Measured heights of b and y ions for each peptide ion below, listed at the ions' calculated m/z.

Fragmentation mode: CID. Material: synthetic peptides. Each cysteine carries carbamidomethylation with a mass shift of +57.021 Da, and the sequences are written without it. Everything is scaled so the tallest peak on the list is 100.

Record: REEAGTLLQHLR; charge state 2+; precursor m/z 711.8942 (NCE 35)
'286.151','18' "b2"
'288.203','12' "y2"
'415.194','53' "b3"
'425.262','24' "y3"
'435.738','12' "b8^2"
'469.283','12' "y8^2"
'486.231','12' "b4"
'499.767','12' "b9^2"
'543.252','6' "b5"
'553.320','24' "y4"
'568.296','71' "b10^2"
'569.322','6' "y10^2"
'624.838','35' "b11^2"
'633.844','18' "y11^2"
'644.300','18' "b6"
'666.405','47' "y5"
'757.384','18' "b7"
'779.489','18' "y6"
'870.468','29' "b8"
'880.536','6' "y7"
'937.558','29' "y8"
'998.527','82' "b9"
'1008.595','100' "y9"
'1135.585','12' "b10"
'1137.637','41' "y10"
'1248.670','65' "b11"
'1266.680','47' "y11"

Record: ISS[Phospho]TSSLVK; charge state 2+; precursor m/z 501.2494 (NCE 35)
'147.113','7' "y1"
'201.123','49' "b2"
'246.181','12' "y2"
'359.265','7' "y3"
'368.122','7' "b3"
'401.191','8' "y7^2"
'444.707','24' "y8^2"
'446.297','17' "y4"
'469.169','8' "b4"
'533.329','30' "y5"
'556.201','3' "b5"
'634.377','27' "y6"
'643.233','1' "b6"
'756.318','4' "b7"
'801.375','100' "y7"
'855.386','7' "b8"
'888.407','84' "y8"

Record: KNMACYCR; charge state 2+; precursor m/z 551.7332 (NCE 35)
'175.119','2' "y1"
'243.145','2' "b2"
'335.150','3' "y2"
'374.186','3' "b3"
'445.223','4' "b4"
'487.686','3' "y7^2"
'498.213','10' "y3"
'605.253','2' "b5"
'658.244','25' "y4"
'729.281','41' "y5"
'768.317','3' "b6"
'860.321','43' "y6"
'928.347','2' "b7"
'974.364','100' "y7"

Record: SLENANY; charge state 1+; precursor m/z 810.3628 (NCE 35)
'296.124','3' "y2"
'330.166','4' "b3"
'367.161','6' "y3"
'444.209','13' "b4"
'481.204','18' "y4"
'515.246','100' "b5"
'610.247','25' "y5"
'629.289','98' "b6"

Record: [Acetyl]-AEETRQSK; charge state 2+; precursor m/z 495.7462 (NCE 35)
'147.113','9' "y1"
'234.145','12' "y2"
'243.098','9' "b2"
'310.180','18' "y5^2"
'315.148','3' "b5^2"
'362.203','11' "y3"
'372.140','17' "b3"
'374.701','58' "y6^2"
'422.693','39' "b7^2"
'439.222','93' "y7^2"
'473.188','100' "b4"
'518.305','33' "y4"
'619.352','98' "y5"
'629.289','17' "b5"
'748.395','40' "y6"
'757.348','49' "b6"
'844.380','52' "b7"

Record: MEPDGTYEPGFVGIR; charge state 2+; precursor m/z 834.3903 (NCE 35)
'345.224','1' "y3"
'444.293','2' "y4"
'631.239','3' "b6"
'704.349','100' "y13^2"
'745.436','20' "y7"
'794.303','3' "b7"
'874.478','7' "y8"
'923.345','9' "b8"
'1037.542','7' "y9"
'1138.589','1' "y10"
'1195.611','3' "y11"
'1323.556','1' "b12"
'1407.690','4' "y13"